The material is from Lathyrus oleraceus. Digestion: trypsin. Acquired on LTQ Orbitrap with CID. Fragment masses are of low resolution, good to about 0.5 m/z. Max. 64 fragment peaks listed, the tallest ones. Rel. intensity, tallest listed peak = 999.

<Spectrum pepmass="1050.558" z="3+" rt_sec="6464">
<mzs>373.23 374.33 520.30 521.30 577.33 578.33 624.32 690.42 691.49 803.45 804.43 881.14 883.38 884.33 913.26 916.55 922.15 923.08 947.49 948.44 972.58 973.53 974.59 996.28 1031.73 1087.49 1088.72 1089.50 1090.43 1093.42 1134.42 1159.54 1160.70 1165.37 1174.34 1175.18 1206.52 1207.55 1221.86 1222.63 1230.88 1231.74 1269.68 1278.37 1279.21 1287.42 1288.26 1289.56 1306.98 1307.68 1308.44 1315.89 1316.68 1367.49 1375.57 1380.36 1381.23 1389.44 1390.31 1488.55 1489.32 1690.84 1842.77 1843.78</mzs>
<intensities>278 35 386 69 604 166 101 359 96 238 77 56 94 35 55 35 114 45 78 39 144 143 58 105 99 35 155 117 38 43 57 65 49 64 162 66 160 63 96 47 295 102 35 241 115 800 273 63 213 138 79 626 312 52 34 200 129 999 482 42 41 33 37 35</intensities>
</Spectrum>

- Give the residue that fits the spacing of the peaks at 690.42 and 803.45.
  The two peaks differ by 113.03; this matches leucine or isoleucine (L/I), residue mass 113.08.

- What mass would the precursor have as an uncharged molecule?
  3148.652 Da, obtained as 3 × (m/z − 1.00728).

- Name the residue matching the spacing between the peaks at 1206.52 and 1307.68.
  gap=101.16; residue=threonine (T); residue mass=101.05

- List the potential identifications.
  - MGAPPKSDVPIITPNELTEADGLLLGFPTR	99%

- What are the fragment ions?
  373.23: y3 | 520.30: y4 | 577.33: y5 | 690.42: y6 | 803.45: y7 | 916.55: y8 | 973.53: y9 | 1088.72: y10 | 1159.54: y11 | 922.15: y17^2 | 972.58: y18^2 | 883.38: b9 | 1093.42: b11 | 1206.52: b12 | 1307.68: b13 | 881.14: b17^2 | 996.28: b19^2 | 1031.73: b20^2 | 1174.34: b23^2 | 1230.88: b24^2 | 1287.42: b25^2 | 1315.89: b26^2 | 1389.44: b27^2 | 1488.55: b29^2 | 1221.86: b24-18^2 | 1278.37: b25-18^2 | 1380.36: b27-18^2 | 1306.98: b26-18^2 or b26-17^2 | 374.33: y3+i | 521.30: y4+i | 578.33: y5+i | 691.49: y6+i | 804.43: y7+i | 884.33: b9+i | 974.59: y9+i | 1160.70: y11+i | 1207.55: b12+i

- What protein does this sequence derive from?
  NAD(P)H dehydrogenase (quinone) (KIW84_072770, A0A9D4VPG2, Pisum sativum), residues 53 to 82.

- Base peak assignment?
  You are looking at b27^2 at m/z 1389.44, which corresponds to the first 27 residues (MGAPPKSDVPIITPNELTEADGLLLGF), charge 2+.

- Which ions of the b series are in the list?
  b9, b11, b12, b13, b17, b19, b20, b23, b24, b25, b26, b27 and b29.

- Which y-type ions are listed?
  y3, y4, y5, y6, y7, y8, y9, y10, y11, y17 and y18.